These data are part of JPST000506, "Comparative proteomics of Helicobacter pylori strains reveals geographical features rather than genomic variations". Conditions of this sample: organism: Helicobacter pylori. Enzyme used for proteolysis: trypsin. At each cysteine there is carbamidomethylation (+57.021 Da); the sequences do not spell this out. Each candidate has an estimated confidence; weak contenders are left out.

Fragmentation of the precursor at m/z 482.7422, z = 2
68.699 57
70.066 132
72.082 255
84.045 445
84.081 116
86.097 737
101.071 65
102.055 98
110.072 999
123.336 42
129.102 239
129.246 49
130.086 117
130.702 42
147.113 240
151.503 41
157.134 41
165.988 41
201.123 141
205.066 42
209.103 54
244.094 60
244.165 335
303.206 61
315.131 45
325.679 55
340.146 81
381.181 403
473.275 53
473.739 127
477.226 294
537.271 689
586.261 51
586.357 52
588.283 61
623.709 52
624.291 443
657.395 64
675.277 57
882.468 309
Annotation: y1 = 147.113, y3 = 303.206, y5 = 537.271, y6++ = 325.679, b2 = 244.094, b3 = 315.131, y1-H2O = 129.102, y1-NH3 = 130.086, y5-CH4SO = 473.275, y6-CH4SO = 586.357, y7-CH4SO = 657.395, a1 = 101.071, parent-H2O++ = 473.739, imm. V = 72.082, imm. Q-NH3 = 84.045, imm. K-NH3 = 84.081, imm. L/I = 86.097
Candidates, best first:
1. QDALSM[+15.9949]GVK [99%]
Molecular formula: C39H69N11O15S
Bonds covered: 5 of 8
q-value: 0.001
Neutral mass: 963.470 Da